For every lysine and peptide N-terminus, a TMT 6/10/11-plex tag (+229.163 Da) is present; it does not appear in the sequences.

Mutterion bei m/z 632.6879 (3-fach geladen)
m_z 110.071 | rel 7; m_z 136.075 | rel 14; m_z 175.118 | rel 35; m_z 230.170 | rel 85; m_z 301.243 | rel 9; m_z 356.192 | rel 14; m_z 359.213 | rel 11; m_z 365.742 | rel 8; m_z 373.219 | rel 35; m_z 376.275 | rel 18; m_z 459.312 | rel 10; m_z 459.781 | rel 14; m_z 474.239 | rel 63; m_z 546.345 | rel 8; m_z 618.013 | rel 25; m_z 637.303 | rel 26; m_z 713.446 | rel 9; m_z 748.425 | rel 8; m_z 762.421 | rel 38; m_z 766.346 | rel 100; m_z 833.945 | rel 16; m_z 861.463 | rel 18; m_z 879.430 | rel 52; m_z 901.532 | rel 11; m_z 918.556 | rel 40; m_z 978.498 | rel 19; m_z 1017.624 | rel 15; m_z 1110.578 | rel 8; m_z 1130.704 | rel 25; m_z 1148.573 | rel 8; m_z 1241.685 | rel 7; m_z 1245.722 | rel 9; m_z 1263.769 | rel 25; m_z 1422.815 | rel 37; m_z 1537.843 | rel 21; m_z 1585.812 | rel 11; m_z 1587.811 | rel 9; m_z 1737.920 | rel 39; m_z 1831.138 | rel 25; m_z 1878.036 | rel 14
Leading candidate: EDYELVSTKPTR
Probability: 99%
Competing matches: none close
Modifications: only the fixed ones
Formula: C78[13C]8H140N18[15N]2O27
Theoretical neutral mass: 1895.0406 Da
Error: +0.7 ppm
Backbone bonds with an ion: 9 of 11
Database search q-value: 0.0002
Residues whose order the peaks leave open: S7-T8, P10-T11
Peak assignments: y1 175.118, y3 373.219, y4++ 365.742, y6 918.556, y6++ 459.781, y7 1017.624, y8 1130.704, y10 1422.815, y11 1537.843, b1 359.213, b2 474.239, b3 637.303, b4 766.346, b5 879.430, b6 978.498, b9++ 762.421, b11++ 861.463, y3-NH3 356.192, y4-NH3 713.446, y6-NH3 901.532, b8-H2O 1148.573, internal TK 459.312, internal STK 546.345, imm(Y) 136.075, intact tag 230.170

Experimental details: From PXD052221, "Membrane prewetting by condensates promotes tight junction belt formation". Species: Canis lupus familiaris. Conditions of this sample: strain: MDCK-II. Digestion was done with trypsin. Spectra were acquired on Orbitrap Fusion Lumos.